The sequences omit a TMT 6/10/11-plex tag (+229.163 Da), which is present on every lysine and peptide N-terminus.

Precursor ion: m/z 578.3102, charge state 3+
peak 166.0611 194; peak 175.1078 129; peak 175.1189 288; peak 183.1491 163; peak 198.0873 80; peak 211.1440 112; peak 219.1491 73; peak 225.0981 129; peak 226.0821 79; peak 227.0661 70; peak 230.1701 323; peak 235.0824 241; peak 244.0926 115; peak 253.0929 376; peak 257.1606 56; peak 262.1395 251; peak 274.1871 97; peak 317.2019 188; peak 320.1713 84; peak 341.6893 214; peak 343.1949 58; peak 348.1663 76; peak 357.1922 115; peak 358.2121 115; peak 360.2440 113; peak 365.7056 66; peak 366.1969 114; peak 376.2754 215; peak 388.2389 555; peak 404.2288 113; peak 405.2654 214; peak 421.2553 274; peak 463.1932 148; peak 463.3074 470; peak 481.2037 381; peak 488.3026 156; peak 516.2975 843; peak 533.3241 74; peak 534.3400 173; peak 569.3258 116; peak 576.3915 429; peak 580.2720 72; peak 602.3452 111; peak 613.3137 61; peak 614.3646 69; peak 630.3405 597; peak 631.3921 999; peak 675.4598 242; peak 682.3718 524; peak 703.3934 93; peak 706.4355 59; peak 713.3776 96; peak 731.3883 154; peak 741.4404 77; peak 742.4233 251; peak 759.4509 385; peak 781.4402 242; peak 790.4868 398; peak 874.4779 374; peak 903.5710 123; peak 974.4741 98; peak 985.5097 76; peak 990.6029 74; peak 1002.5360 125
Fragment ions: 175.12 y(1) +R; 274.19 y(2) +V; 421.26 y(3) +F; 534.34 y(4) +I; 631.39 y(5) +P; 759.45 y(6) +Q; 874.48 y(7) +D; 1002.54 y(8) +Q; 317.20 b(1) +S; 388.24 b(2) +A; 516.30 b(3) +Q; 630.34 b(4) +N; 731.39 b(5) +T; 974.47 b(7) +QD; 257.16 y(2)-NH3; 404.23 y(3)-NH3; 614.36 y(5)-NH3; 742.42 y(6)-NH3; 985.51 y(8)-NH3; 613.31 b(4)-NH3; 713.38 b(5)-H2O; 360.24 a(2); 488.30 a(3); 602.35 a(4); 703.39 a(5); 183.15 int. PI-CO; 211.14 int. PI; 244.09 int. QD; 358.21 int. PIF; 230.17 cleaved tag
Proposed sequence: SAQNTQDQPIFVR, 99%
Mods: only the fixed ones; Molecular formula: C72[13C]4H122N21[15N]O24; Matched intensity: 54%; Cleavages seen: 12 of 12; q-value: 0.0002; Protein match: RE74917p (tobi, Q9VBR6); Location: 450-462; Species: Drosophila melanogaster; Order taken from the database: none

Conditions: The sample comes from Drosophila melanogaster. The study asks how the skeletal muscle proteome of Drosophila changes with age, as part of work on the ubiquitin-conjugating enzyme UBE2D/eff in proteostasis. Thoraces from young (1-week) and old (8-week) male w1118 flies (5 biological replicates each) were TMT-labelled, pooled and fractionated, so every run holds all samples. Conditions of this sample: run type: fraction series; strain: w1118; material: thorax (skeletal muscle), male; mixed conditions: age 1 week and 8 weeks; fraction: 10. enzyme=trypsin. Mass spectrometer: Orbitrap Fusion. Fragmentation method: HCD.